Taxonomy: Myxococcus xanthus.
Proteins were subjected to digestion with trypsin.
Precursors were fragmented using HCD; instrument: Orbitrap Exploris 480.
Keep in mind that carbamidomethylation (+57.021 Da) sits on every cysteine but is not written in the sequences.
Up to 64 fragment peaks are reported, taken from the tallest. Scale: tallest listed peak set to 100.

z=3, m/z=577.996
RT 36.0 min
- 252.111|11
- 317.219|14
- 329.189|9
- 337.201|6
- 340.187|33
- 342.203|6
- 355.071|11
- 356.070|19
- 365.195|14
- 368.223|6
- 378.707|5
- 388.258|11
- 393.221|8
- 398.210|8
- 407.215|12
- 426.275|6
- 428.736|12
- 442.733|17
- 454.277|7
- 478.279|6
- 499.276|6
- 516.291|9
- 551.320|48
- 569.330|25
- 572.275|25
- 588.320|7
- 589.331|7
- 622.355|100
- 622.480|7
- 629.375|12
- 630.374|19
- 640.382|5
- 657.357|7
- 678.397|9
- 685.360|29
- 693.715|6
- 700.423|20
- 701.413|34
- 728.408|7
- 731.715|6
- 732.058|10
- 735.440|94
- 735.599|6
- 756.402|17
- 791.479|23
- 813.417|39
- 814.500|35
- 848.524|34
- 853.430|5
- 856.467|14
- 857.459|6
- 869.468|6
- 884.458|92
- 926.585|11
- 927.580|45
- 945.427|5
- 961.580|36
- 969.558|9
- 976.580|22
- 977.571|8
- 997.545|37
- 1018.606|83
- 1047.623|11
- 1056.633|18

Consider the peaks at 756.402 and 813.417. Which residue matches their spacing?
Gap 57.015: glycine (G), residue mass 57.021.

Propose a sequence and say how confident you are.
* TREQGLAGALLAYAGLK [99%]

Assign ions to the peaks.
y6 = 622.355; y7 = 735.440; b9 = 884.458; y5 = 551.320; b8 = 813.417; b10 = 997.545; y8 = 848.524; b6 = 685.360; b5 = 572.275; y10 = 976.580; b9^2 = 442.733; b7 = 756.402; y3 = 317.219; a9 = 856.467; b8^2 = 407.215; y11 = 1047.623; y4 = 388.258; b8-H2O^2 = 398.210; a7 = 728.408; b10^2 = 499.276; y7^2 = 368.223; b7^2 = 378.707
Another precursor seems to contribute: HGGILQYVLR (2+), giving b3 = 252.111; b4 = 365.195; b5 = 478.279; y5 = 678.397; y6 = 791.479; y8 = 961.580; y9 = 1018.606